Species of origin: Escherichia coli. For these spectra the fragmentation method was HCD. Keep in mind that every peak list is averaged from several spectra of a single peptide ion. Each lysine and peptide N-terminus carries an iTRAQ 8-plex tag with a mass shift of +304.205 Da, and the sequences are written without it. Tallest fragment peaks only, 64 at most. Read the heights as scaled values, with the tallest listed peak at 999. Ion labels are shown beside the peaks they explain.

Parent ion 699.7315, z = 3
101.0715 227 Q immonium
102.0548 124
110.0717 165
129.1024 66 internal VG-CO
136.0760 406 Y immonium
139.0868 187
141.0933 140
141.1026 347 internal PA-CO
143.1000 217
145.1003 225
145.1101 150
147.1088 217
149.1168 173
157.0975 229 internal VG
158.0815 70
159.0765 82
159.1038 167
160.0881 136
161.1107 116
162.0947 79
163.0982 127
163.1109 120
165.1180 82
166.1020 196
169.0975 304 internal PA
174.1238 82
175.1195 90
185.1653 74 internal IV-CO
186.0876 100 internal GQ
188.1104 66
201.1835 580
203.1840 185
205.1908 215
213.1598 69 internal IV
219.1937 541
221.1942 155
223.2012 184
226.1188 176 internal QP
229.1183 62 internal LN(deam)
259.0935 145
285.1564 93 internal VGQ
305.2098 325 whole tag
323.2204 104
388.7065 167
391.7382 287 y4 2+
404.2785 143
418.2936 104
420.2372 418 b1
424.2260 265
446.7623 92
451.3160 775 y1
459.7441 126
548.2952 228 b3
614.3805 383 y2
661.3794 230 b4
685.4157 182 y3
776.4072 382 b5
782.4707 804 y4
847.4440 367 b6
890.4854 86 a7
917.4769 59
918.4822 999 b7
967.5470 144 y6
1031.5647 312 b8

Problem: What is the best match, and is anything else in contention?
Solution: N(deam)GALN(deam)AAIVGQPAYK (near certain)